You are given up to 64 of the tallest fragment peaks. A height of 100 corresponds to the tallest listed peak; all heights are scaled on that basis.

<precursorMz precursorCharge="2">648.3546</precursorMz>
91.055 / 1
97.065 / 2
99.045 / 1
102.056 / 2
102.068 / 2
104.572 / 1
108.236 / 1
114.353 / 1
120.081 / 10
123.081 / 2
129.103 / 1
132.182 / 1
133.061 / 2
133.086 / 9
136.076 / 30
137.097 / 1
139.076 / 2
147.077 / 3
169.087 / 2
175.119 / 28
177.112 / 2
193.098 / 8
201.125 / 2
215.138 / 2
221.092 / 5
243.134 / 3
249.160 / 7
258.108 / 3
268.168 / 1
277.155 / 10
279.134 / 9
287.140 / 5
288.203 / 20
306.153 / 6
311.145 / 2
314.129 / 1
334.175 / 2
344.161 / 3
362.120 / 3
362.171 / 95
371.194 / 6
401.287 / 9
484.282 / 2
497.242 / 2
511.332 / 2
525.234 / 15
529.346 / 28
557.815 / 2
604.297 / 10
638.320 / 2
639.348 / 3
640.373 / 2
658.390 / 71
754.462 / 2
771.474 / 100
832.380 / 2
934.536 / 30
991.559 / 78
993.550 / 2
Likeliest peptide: [Formyl]-YLGYLEQLLR
Match confidence: 0.90
Alternatives: none
Formula: C61H94N14O17 | Monoisotopic mass: 1294.6921 Da | Intensity explained: 86% | Source protein: Alpha-S1-casein (CSN1S1, P02662) | Location: 106-115 | Taxon: Bos taurus
Peak identities:
E immonium: 102.056
Y immonium: 136.076
y1: 175.119
int. GY-CO: 193.098
int. LE-CO: 215.138
int. GY: 221.092
int. LE: 243.134
int. EQ: 258.108
a2: 277.155
b2-H2O: 287.140
y2: 288.203
a3: 334.175
b3-H2O: 344.161
b3: 362.171
int. LEQ: 371.194
y3: 401.287
a4: 497.242
y4-H2O: 511.332
b4: 525.234
y4: 529.346
b5: 638.320
parent-H2O²⁺: 639.348
y5-H2O: 640.373
y5: 658.390
y6: 771.474
y7: 934.536
y8: 991.559

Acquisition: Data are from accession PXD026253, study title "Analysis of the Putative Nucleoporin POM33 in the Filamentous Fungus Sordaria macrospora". Species of origin: Sordaria macrospora. Experimental condition: material: mycelium; medium: biomalt maize medium (BMM), liquid; time: 3 days growth; extract: anti-TagRFP-T pulldown, in-gel tryptic digest. Peptides were generated by digestion with trypsin. Tandem mass spectra were obtained on Q Exactive HF. These are deconvoluted peaks, so an ion of higher charge, the precursor included, can appear at its 1+ m/z.